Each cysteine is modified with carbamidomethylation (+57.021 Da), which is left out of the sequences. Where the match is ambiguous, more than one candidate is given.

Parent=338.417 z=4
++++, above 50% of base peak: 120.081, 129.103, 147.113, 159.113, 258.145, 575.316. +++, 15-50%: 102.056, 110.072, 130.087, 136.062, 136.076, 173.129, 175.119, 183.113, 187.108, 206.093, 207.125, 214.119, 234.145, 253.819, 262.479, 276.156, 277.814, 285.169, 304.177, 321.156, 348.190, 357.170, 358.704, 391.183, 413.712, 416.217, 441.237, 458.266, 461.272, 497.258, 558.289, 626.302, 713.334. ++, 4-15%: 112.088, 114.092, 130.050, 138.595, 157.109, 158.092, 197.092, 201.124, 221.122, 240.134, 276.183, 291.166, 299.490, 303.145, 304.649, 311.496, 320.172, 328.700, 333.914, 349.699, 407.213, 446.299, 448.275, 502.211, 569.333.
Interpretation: RFHKFDEDEK (99%)
Molecular formula: C60H87N17O19
Explained intensity: 42%
Bonds covered: 8 of 9
From protein: Glycerol-3-phosphate dehydrogenase, mitochondrial (Gpd2, Q64521)
Location: 631-640
Protein's organism: Mus musculus
Neutral mass: 1349.639 Da
Residues whose order the peaks leave open: R1-F2
Fragment annotation: 102.056 Imm-E, 110.072 Imm-H, 112.088 Imm-R-17, 120.081 Imm-F, 129.103 y(1)-18, 130.087 y(1)-17, 147.113 y(1), 221.122 b(3)^2, 258.145 y(2)-18, 276.156 y(2), 276.183 a(2), 277.814 b(6)^3, 285.169 b(4)^2, 304.177 b(2), 333.914 p-18^4, 349.699 b(5)-18^2, 358.704 b(5)^2, 391.183 y(3), 407.213 b(6)-18^2, 416.217 b(6)^2, 441.237 b(3), 502.211 y(4)-18, 569.333 b(4)

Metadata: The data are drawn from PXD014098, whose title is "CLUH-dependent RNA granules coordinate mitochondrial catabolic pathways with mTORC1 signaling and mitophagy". Sample organism: Mus musculus. Recorded for this sample: material: primary hepatocytes; genotype: liver-specific Cluh knockout. The proteins were cleaved with trypsin. The peptide ions were fragmented by HCD; the mass spectrometer was Q Exactive.